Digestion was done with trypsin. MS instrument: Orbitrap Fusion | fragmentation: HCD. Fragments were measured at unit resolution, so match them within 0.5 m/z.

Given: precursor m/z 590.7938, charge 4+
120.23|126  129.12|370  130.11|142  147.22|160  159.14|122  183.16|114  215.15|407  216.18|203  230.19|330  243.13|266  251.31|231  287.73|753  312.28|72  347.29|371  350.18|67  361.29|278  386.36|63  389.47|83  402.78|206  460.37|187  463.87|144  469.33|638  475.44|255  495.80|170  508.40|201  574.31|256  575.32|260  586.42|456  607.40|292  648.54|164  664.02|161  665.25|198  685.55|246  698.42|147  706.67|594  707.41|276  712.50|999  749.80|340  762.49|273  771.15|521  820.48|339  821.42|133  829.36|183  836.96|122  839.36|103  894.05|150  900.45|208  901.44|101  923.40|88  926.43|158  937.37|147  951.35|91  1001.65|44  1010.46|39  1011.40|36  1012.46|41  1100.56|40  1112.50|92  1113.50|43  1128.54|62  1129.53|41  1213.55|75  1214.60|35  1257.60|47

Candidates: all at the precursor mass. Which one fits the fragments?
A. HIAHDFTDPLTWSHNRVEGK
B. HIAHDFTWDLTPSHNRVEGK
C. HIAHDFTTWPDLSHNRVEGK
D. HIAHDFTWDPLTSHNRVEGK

A
The b and y ions that match come to 22 for A, 15 for B, 18 for C and 15 for D.

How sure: 99%
Ions assigned: y12++ at 712.50, b5++ at 287.73, b8++ at 469.33, prec-H2O++++ at 586.42, y1-H2O at 129.12, y14++ at 820.48, b4++ at 230.19, y10++ at 607.40, b6++ at 361.29, b5 or b10++ at 574.31, y12+++ at 475.44, b2 at 251.31, y11++ at 664.02, y1 at 147.22, y8 at 926.43, y15++ at 894.05, b8 at 937.37, y8++ at 463.87, F immonium at 120.23, W immonium at 159.14, y7 at 839.36, y9 at 1112.50, y16++ at 951.35, y10 at 1213.55, y9 isotope at 1113.50, y10 isotope at 1214.60